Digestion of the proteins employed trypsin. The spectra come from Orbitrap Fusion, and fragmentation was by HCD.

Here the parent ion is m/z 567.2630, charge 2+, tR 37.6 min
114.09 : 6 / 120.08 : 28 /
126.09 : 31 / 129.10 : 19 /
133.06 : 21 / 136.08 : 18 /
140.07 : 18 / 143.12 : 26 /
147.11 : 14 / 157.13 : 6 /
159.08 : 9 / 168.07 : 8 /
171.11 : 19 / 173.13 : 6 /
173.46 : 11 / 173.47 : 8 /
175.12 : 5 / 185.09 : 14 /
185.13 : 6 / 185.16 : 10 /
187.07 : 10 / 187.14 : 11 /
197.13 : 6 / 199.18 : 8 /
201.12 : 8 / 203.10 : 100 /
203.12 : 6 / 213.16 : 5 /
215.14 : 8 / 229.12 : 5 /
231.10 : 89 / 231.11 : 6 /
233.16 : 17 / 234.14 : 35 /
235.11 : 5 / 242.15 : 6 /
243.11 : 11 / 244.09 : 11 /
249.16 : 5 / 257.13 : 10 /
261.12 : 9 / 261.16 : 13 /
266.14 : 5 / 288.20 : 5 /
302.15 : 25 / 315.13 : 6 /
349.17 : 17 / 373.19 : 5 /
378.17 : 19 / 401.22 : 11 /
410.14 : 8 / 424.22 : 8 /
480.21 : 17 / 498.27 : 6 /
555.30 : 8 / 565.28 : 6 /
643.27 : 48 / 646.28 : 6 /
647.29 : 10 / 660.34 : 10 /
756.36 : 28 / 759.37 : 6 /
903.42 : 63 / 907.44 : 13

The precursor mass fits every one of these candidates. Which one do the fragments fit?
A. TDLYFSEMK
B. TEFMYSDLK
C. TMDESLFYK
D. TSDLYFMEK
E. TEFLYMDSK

E, namely TEFLYMDSK. Looking at matched b and y ions, we get 1 for A, 5 for B, 1 for C, 1 for D and 9 for E.

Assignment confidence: 99%
What each peak is: a2 203.10 | b2 231.10 | y7 903.42 | y5 643.27 | y2 234.14 | y6 756.36 | Imm-F 120.08 | y1-H2O 129.10 | b3 378.17 | Imm-Y 136.08 | internal FL-CO 233.16 | y4 480.21 | y3 349.17 | y1 147.11 | internal FL 261.16 | internal FLY 424.22 | internal YMD 410.14